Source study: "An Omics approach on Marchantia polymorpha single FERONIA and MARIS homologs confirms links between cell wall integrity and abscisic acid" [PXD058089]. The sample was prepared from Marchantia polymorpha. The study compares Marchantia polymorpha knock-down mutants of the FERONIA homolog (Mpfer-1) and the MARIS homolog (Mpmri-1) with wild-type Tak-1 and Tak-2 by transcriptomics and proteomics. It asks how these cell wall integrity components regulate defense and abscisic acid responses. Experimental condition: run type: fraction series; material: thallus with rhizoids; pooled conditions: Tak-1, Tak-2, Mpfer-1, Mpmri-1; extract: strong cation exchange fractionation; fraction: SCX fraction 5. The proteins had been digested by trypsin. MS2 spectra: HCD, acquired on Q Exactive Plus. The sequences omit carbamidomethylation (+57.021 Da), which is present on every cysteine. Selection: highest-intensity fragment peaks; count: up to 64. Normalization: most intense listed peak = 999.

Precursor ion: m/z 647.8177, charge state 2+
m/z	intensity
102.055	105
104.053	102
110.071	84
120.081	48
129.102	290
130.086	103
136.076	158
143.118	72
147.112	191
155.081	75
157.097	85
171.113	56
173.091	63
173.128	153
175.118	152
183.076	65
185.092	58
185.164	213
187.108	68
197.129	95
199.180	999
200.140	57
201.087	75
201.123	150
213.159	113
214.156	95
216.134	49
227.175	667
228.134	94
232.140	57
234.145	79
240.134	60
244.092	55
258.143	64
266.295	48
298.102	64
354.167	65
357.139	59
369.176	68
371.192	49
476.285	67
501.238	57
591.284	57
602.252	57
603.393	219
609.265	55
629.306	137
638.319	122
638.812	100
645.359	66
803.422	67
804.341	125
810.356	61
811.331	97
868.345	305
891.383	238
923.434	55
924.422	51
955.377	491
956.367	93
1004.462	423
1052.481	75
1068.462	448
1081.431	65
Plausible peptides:
* LILSGSDDM(ox)TAR - high
Mods: oxidation on M9 | Chemical formula: C52H91N15O21S | Calculated mass: 1293.6235 Da | Intensity explained: 48% | Backbone bonds with an ion: 6 of 11 | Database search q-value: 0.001 | Source protein: Uncharacterized protein (AXG93_1163s1140, A0A176VW97) | Neutral mass: 1293.621 Da | Stretches of unproven order: S6-D7, D8-A11
Marked peaks:
102.055	105	?
104.053	102	imm. M
110.071	84	?
120.081	48	?
129.102	290	?
130.086	103	?
136.076	158	?
143.118	72	?
147.112	191	?
155.081	75	?
157.097	85	?
171.113	56	?
173.091	63	?
173.128	153	?
175.118	152	y1
183.076	65	?
185.092	58	?
185.164	213	?
187.108	68	?
197.129	95	?
199.180	999	a2
200.140	57	?
201.087	75	?
201.123	150	?
213.159	113	?
214.156	95	?
216.134	49	?
227.175	667	b2
228.134	94	?
232.140	57	?
234.145	79	?
240.134	60	internal-LSG-H2O
244.092	55	?
258.143	64	internal-LSG
266.295	48	?
298.102	64	?
354.167	65	?
357.139	59	?
369.176	68	?
371.192	49	?
476.285	67	?
501.238	57	?
591.284	57	?
602.252	57	?
603.393	219	?
609.265	55	y5
629.306	137	?
638.319	122	?
638.812	100	precursor-H2O++
645.359	66	?
803.422	67	?
804.341	125	?
810.356	61	?
811.331	97	y7
868.345	305	y8
891.383	238	y9-CH4SO
923.434	55	?
924.422	51	?
955.377	491	y9
956.367	93	?
1004.462	423	y10-CH4SO
1052.481	75	?
1068.462	448	y10
1081.431	65	?